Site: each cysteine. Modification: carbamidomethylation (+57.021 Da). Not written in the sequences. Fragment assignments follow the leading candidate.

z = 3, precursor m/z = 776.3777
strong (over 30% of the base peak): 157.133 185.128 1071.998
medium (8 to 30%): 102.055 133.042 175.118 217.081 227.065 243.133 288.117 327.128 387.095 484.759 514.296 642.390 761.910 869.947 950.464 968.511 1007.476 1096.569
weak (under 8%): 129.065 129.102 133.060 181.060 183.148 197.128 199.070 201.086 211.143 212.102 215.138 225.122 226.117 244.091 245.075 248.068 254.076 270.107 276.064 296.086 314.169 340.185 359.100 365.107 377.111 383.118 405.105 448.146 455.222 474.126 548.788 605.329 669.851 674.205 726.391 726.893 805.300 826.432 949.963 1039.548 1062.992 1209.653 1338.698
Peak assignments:
| m/z | ion |
|---|---|
| 175.118 | y(1) +R |
| 514.296 | y(4) +PLE |
| 642.390 | y(5) +K |
| 968.511 | y(8) +PND |
| 484.759 | y(8)²⁺ |
| 1039.548 | y(9) +A |
| 1096.569 | y(10) +G |
| 548.788 | y(10)²⁺ |
| 1209.653 | y(11) +I |
| 605.329 | y(11)²⁺ |
| 1338.698 | y(12) +E |
| 669.851 | y(12)²⁺ |
| 726.391 | y(13)²⁺ +L |
| 761.910 | y(14)²⁺ +A |
| 826.432 | y(15)²⁺ +E |
| 869.947 | y(16)²⁺ +S |
| 949.963 | y(17)²⁺ +C |
| 1007.476 | y(18)²⁺ +D |
| 1071.998 | y(19)²⁺ +E |
| 185.128 | b(2) +AI |
| 314.169 | b(3) +E |
| 805.300 | b(7) |
| 1062.992 | y(19)-H2O²⁺ |
| 157.133 | a(2) |
| 129.065 | internal-GA |
| 183.148 | internal-PL-CO |
| 199.070 | internal-SE-H2O |
| 201.086 | internal-EA |
| 211.143 | internal-PL |
| 212.102 | internal-PN |
| 215.138 | internal-IE-CO |
| 217.081 | internal-SE |
| 225.122 | internal-IE-H2O |
| 226.117 | internal-GAP |
| 227.065 | internal-ED-H2O |
| 243.133 | internal-IE |
| 245.075 | internal-ED |
| 248.068 | internal-CS |
| 270.107 | internal-SEA-H2O |
| 276.064 | internal-DC |
| 288.117 | internal-SEA |
| 327.128 | internal-PND |
| 340.185 | internal-PLE |
| 359.100 | internal-CSE-H2O |
| 377.111 | internal-CSE |
| 387.095 | internal-EDC-H2O |
| 405.105 | internal-EDC |
| 448.146 | internal-CSEA |
| 455.222 | internal-PNDK |
| 102.055 | immonium E |
| 133.042 | immonium C(cam) |
| 726.893 | y(13)²⁺ iso1 |
| 950.464 | y(17)²⁺ iso1 |
Possible identities:
1) AIEDCSEALEIGAPNDKPLER | 0.99
Modifications: only the fixed ones
Chemical formula: C97H159N27O37S
Calculated mass: 2326.1111 Da
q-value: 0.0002
Neutral mass: 2326.111 Da
Stretches of unproven order: A1-I2, P14-D16, P18-E20

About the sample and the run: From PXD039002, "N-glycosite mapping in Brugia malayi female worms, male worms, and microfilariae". The sample originates from Brugia malayi. Experimental condition: material: microfilariae; time: microfilariae; treatment: PNGase F deglycosylation in 18O water; extract: total tryptic peptides (no enrichment). The sample was digested using trypsin. Acquired on Q Exactive with HCD.